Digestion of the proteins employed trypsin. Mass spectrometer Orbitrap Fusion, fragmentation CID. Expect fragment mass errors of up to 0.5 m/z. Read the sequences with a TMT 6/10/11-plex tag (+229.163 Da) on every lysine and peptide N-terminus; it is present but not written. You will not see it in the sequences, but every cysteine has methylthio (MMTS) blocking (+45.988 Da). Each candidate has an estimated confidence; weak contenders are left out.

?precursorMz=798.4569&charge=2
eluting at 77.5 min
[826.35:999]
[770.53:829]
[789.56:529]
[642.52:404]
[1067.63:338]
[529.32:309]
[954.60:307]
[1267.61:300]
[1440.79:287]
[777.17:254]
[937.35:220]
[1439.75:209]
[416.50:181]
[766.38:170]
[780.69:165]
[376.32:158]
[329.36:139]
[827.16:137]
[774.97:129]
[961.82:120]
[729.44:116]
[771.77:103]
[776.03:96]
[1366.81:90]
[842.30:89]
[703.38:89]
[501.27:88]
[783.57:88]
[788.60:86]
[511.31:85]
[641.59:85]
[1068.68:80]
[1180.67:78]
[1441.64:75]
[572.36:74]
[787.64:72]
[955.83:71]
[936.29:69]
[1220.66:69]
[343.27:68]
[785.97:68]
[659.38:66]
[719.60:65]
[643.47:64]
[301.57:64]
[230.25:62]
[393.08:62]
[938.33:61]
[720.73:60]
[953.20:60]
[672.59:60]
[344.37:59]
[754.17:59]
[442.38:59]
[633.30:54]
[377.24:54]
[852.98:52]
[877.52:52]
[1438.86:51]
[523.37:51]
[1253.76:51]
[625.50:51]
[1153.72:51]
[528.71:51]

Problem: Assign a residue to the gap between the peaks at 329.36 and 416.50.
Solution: The distance between the peaks is 87.14, which fits the residue mass of serine (S), 87.03.

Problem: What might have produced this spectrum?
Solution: VSIIQPGCFK
Certainty: secure
Alternative assignments: none in contention

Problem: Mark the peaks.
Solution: 329.36 is b1 | 376.32 is y1 | 377.24 is y1 M+1 | 416.50 is b2 | 501.27 is a3 | 511.31 is b3-H2O | 523.37 is y2 | 529.32 is b3 | 642.52 is b4 | 643.47 is b4 M+1 | 672.59 is y3 | 729.44 is y4 | 770.53 is b5 | 789.56 is precursor-H2O++ | 826.35 is y5 | 827.16 is y5 M+1 | 954.60 is y6 | 1067.63 is y7 | 1068.68 is y7 M+1 | 1180.67 is y8 | 1220.66 is b9 | 1267.61 is y9

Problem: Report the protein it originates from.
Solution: 11-beta-hydroxysteroid dehydrogenase type 2 (HSD11B2, P80365), residues 257 to 266.